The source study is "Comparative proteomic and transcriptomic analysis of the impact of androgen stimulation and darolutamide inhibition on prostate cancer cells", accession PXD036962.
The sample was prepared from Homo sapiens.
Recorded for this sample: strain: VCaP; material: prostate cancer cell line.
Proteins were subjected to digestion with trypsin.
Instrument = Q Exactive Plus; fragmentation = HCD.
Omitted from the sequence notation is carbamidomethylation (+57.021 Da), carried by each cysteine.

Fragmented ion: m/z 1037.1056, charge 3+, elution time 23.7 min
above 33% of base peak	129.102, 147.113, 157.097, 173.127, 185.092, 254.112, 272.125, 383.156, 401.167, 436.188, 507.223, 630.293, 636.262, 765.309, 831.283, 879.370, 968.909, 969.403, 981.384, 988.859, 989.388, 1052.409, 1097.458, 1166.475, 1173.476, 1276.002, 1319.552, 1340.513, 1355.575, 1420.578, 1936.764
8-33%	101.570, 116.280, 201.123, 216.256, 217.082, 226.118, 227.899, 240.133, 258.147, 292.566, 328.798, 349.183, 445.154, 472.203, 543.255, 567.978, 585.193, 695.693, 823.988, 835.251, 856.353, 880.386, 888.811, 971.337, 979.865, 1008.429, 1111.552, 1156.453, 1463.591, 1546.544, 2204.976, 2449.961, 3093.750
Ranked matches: {"SPSEAADEEKEPQKNESSNASEEEACEK": "99%"}
Modified residues: only the fixed ones; Chemical formula: C122H193N35O58S; Protein match: Isoform 2 of Ran-binding protein 3 (RANBP3, Q9H6Z4-2); Position in protein: 219-246; Observed mass: 3108.295 Da; Order taken from the database: S1-P2, A6-E11, P12-Q13, K14-E16, S21-E22, C26-E27
Peak annotations:
y1-H2O	129.102
y1	147.113
a2	157.097
b2	185.092
internal SE	217.082
internal PQ	226.118
y4^2	254.112
y2-H2O	258.147
b3	272.125
y6^2	383.156
b4	401.167
y3	436.188
internal ADEE	445.154
b5	472.203
y4	507.223
y5	636.262
y6	765.309
y15^2	856.353
y17^2	968.909
y17^2 isotope	969.403
y8	981.384
y9	1052.409
b11-NH3	1156.453
y10	1166.475
b11	1173.476
y23^2	1319.552
y12	1340.513